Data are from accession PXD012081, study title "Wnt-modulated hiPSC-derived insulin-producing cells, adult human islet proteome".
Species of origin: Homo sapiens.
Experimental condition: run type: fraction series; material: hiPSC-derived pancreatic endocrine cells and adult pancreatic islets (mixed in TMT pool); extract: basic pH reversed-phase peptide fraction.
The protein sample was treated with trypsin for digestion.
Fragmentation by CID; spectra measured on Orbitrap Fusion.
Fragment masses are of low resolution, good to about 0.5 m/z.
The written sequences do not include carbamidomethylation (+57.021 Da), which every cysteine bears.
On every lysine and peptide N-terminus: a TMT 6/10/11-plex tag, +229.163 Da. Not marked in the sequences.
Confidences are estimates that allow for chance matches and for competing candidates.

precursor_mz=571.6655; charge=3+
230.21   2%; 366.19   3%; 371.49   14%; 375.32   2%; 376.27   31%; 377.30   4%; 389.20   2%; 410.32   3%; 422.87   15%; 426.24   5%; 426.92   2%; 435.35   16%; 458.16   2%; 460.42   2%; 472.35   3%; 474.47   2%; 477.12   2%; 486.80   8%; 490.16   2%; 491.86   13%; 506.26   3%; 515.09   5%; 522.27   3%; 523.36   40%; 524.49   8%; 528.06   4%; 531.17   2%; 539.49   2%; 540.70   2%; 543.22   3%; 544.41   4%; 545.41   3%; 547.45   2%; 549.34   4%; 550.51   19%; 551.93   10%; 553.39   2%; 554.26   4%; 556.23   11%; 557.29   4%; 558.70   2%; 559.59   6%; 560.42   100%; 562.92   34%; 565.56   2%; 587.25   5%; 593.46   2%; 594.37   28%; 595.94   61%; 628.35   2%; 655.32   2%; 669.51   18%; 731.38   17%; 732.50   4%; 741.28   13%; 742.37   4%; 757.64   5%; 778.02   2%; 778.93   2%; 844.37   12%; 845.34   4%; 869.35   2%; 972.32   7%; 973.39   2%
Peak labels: 376.27 y1, 523.36 y2, 594.37 y3, 741.28 y4, 371.49 y4^2, 869.35 y5, 435.35 y5^2, 491.86 y6^2, 731.38 b5, 366.19 b5^2, 844.37 b6, 422.87 b6^2, 486.80 b7^2, 560.42 b8^2, 595.94 b9^2, 669.51 b10^2, 506.26 y2-NH3, 377.30 y1 13C, 524.49 y2 13C, 732.50 b5 13C, 742.37 y4 13C, 845.34 b6 13C
Ranking:
- AYVPALQM[Oxidation]AFK	99%
Modified residues: oxidation on M8 | Formula: C75[13C]8H131N15[15N]2O19S | Monoisotopic mass: 1711.9737 Da | Mass error: +0.6 ppm | Explained intensity: 69% | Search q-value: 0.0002 | Taxon: Homo sapiens | Observed mass: 1711.975 Da